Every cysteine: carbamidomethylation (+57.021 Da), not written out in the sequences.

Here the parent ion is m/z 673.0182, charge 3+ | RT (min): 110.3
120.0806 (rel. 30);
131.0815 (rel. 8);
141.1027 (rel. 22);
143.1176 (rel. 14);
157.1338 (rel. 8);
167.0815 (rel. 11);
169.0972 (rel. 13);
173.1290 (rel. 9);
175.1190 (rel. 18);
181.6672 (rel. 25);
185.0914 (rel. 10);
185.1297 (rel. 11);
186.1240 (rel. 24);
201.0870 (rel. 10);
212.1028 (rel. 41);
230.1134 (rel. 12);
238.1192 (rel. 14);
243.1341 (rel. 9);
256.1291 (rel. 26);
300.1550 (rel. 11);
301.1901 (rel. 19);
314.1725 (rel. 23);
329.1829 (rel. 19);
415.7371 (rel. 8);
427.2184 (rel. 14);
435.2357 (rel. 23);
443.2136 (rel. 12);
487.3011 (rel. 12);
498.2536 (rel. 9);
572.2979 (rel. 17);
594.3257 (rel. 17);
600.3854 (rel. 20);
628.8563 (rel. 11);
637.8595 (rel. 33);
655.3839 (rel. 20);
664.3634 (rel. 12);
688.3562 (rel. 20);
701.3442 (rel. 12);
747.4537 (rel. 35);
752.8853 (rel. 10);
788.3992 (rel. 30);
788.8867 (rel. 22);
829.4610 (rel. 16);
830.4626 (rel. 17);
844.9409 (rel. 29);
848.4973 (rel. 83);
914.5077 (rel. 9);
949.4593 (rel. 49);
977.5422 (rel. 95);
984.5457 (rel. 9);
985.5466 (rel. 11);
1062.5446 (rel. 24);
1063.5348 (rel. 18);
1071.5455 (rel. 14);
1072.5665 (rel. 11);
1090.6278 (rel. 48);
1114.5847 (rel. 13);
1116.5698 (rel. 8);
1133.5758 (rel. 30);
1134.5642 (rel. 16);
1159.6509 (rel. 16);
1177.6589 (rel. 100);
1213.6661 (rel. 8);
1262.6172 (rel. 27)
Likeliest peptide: ASAVIAELEALTFEHPYR, probability 99%
Formula: C92H141N23O28 | Monoisotopic mass: 2016.0316 Da | Precursor error: +0.6 ppm | Bonds covered: 13 of 17 | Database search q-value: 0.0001 | Protein's organism: Mycobacterium tuberculosis | Neutral mass: 2016.033 Da | Residues the ladder does not order: A1-A3, T12-F13, P16-Y17
What each peak is:
175.1190 y1+
435.2357 y3+
572.2979 y4+
701.3442 y5+
949.4593 y7+
1062.5446 y8+
1133.5758 y9+
1262.6172 y10+
688.3562 y11++
752.8853 y12++
788.3992 y13++
844.9409 y14++
230.1134 b3+
329.1829 b4+
212.1028 b3-H2O+
131.0815 a2+
301.1901 a4+
314.1725 int IAE
443.2136 int AELE
120.0806 immonium F

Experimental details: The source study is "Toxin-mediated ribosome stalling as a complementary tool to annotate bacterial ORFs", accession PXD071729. The sample was sourced from Mycobacterium tuberculosis H37Rv. Digest: trypsin. Acquisition instrument: Orbitrap Eclipse.